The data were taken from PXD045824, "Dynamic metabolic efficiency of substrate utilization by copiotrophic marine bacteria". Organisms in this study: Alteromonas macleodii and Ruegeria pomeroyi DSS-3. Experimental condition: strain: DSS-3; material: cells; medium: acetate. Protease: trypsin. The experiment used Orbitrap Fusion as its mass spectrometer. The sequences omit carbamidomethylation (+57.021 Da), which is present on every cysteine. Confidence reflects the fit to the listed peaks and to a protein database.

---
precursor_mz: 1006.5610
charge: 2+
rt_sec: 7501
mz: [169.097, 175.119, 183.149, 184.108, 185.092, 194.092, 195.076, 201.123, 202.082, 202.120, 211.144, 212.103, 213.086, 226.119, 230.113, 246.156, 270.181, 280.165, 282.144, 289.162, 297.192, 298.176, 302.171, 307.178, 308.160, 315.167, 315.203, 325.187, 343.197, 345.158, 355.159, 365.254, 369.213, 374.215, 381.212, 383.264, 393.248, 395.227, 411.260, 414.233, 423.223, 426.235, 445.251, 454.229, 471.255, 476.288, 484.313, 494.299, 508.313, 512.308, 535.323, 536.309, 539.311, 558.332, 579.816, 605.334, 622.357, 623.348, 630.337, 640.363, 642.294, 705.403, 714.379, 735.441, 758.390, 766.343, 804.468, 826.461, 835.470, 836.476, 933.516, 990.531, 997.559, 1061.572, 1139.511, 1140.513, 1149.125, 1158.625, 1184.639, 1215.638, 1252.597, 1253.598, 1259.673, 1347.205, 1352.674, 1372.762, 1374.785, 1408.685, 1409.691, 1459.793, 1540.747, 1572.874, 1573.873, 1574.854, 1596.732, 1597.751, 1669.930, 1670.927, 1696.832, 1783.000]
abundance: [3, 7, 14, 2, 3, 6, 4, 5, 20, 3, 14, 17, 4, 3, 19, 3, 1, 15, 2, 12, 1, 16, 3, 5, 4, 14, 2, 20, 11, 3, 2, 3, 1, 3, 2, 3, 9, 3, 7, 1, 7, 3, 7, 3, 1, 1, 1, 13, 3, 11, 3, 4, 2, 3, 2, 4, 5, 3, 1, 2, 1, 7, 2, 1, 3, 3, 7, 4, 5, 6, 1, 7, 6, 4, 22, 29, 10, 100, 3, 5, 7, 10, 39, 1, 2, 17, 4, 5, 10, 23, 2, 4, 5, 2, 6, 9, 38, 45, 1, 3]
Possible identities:
1. QTLPLSLTPAGEVFLAQAR | very strong, 99%
Monoisotopic mass: 2011.1102 Da | Cleavages seen: 17 of 18 | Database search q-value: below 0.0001 | From protein: Transcriptional regulator, LysR family (SPO3779, Q5LLY6) | Residues: 51-69 | Taxon: Ruegeria pomeroyi | Measured neutral mass: 2011.107 Da | Stretches of unproven order: Q1-T2
Peak annotations: 1158.625 -> y11 | 1670.927 -> y16+i | 1259.673 -> y12 | 1669.930 -> y16 | 1459.793 -> y14 | 325.187 -> b3-18 | 230.113 -> b2 | 212.103 -> b2-18 | 1372.762 -> y13 | 298.176 -> int PLS | 280.165 -> int PLS-18 | 211.144 -> int LP | 183.149 -> int LP-28 | 512.308 -> int PLSLT | 343.197 -> b3 | 411.260 -> int LPLS | 423.223 -> b4-17 | 705.403 -> y6 | 990.531 -> y9 | 445.251 -> y4 | 175.119 -> y1 | 804.468 -> y7 | 997.559 -> p-18(2+) | 835.470 -> y16(2+) | 201.123 -> int LS | 1573.873 -> y15+i | 622.357 -> b6-18 | 1061.572 -> y10 | 826.461 -> y16-18(2+) | 536.309 -> b5-17 | 213.086 -> b2-17 | 1572.874 -> y15 | 454.229 -> int PAGEV | 246.156 -> y2 | 202.120 -> a2 | 374.215 -> y3 | 226.119 -> int PAG | 535.323 -> b5-18 | 169.097 -> int PA | 1783.000 -> y17 | 302.171 -> int SLT | 558.332 -> y5 | 579.816 -> y11(2+) | 640.363 -> b6 | 315.203 -> a3 | 355.159 -> int PAGE | 630.337 -> y12(2+) | 735.441 -> b7-18 | 933.516 -> y8
Likely interfering peptide: SNLVGMGVIPFEFTGGDNR (2+, m/z 1005.49): 202.082 -> b2 | 289.162 -> y2 | 315.167 -> b3 | 414.233 -> b4 | 471.255 -> b5 | 758.390 -> b8 | 766.343 -> y7 | 1139.511 -> y10 | 1252.597 -> y11 | 1408.685 -> y13